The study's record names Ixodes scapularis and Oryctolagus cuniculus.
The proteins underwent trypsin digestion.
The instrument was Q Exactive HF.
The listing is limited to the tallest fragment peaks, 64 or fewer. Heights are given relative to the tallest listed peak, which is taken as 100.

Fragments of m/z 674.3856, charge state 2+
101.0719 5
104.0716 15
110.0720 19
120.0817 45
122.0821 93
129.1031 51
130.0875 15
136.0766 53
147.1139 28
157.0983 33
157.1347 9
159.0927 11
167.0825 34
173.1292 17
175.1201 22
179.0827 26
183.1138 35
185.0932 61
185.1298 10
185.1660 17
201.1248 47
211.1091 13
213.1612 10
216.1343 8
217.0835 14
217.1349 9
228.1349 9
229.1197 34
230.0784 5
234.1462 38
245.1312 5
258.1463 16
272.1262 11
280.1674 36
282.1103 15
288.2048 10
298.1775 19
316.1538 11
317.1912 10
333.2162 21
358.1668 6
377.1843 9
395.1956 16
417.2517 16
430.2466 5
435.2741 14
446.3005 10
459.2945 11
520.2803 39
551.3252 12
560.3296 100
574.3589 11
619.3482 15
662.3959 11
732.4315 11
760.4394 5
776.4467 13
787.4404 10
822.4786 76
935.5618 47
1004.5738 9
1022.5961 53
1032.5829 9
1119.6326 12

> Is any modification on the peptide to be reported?
The answer is no.

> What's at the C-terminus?
Lysine, K.

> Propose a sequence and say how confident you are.
IDPSLFTQIVSK (confidence 99%)

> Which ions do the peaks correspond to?
- 560.3296: y10^2+
- 822.4786: y7
- 185.0932: internal-PS
- 1022.5961: y9
- 129.1031: y1-18
- 935.5618: y8
- 201.1248: a2
- 120.0817: Imm-F
- 234.1462: y2
- 167.0825: internal-PS-18
- 229.1197: b2
- 157.0983: internal-PS-28
- 147.1139: y1
- 333.2162: y3
- 298.1775: a3
- 185.1660: internal-IV-28
- 395.1956: b4-18
- 130.0875: y1-17
- 211.1091: b2-18
- 551.3252: y10-18^2+
- 574.3589: y5
- 446.3005: y4
- 213.1612: internal-IV
- 377.1843: internal-FTQ
- 216.1343: y2-18
- 101.0719: Imm-Q

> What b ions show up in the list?
b2.